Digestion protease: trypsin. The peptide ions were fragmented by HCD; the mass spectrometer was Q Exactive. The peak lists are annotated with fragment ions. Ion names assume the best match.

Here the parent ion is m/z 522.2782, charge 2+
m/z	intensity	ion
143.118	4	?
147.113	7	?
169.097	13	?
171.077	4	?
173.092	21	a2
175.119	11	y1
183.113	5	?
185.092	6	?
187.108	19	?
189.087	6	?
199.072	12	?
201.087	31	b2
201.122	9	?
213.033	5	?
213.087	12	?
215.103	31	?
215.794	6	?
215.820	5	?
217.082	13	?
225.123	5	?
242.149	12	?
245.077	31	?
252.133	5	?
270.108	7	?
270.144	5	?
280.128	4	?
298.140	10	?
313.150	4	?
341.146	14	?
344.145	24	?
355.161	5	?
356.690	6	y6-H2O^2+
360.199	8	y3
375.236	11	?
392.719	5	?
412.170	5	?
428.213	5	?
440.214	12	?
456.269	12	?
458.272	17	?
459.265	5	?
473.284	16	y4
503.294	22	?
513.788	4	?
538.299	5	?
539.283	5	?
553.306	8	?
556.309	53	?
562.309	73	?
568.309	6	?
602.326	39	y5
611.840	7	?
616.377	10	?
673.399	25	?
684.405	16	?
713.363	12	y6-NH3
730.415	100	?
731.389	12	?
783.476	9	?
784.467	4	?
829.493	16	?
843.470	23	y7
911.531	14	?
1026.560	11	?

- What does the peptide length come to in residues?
  Residue count: 9.

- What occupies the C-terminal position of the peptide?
  Arginine (R)

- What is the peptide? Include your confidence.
  AELQELNAR
Posterior probability: 99%
Lower-ranked matches: none
Likely also present: VDEVPDGAVKPPTNK (3+), giving 147.113 is y1; 215.103 is b2; 344.145 is b3; 556.309 is y5; 684.405 is y6; 783.476 is y7; 911.531 is y9; 1026.560 is y10